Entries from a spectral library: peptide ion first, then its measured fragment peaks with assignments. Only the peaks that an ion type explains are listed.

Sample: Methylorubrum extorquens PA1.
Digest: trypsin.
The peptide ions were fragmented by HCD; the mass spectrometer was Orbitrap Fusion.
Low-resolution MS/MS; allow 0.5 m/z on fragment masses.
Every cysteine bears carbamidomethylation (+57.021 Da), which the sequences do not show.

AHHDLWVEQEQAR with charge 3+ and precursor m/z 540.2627
[159.08, 38] Imm-W,
[175.16, 34] y1,
[246.22, 15] y2,
[346.18, 15] b3,
[374.20, 19] y3,
[503.25, 25] y4,
[574.35, 12] b5,
[631.40, 48] y5,
[632.39, 11] y5 isotope,
[760.39, 100] y6 or b6,
[859.44, 18] y7 or b7
Assignment confidence: 0.99

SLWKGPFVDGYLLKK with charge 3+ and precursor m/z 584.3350
[129.14, 45] y1-H2O,
[136.16, 12] Imm-Y,
[147.15, 9] y1,
[159.06, 25] Imm-W,
[173.05, 100] a2,
[201.03, 33] b2,
[251.35, 8] y4^2,
[275.24, 12] y2,
[335.20, 8] b6^2,
[418.82, 18] y7^2,
[501.43, 18] y4,
[572.41, 12] b5,
[578.45, 11] prec-H2O^3,
[590.32, 8] y10^2,
[619.18, 12] y11^2,
[664.37, 9] y5,
[682.69, 31] b12^2,
[721.53, 30] y6,
[776.10, 55] y13^2,
[816.53, 25] b7,
[817.56, 13] b7 isotope,
[836.52, 38] y7,
[837.50, 9] y7 isotope,
[935.61, 16] y8,
[1236.74, 36] y11,
[1237.73, 13] y11 isotope
Assignment confidence: 0.99

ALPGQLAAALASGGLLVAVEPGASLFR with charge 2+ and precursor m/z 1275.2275
[467.40, 28] b5,
[580.49, 15] b6,
[651.41, 20] b7,
[677.53, 15] y13-H2O^2,
[722.54, 27] b8,
[747.54, 100] y7,
[748.50, 53] y7 isotope,
[793.56, 23] b9,
[876.59, 36] y8,
[975.78, 25] y9,
[977.56, 19] b11,
[1046.65, 43] y10,
[1047.72, 31] y10 isotope,
[1145.66, 17] y11,
[1486.02, 23] y15 or b17-H2O,
[1573.01, 16] y16
Assignment confidence: 0.99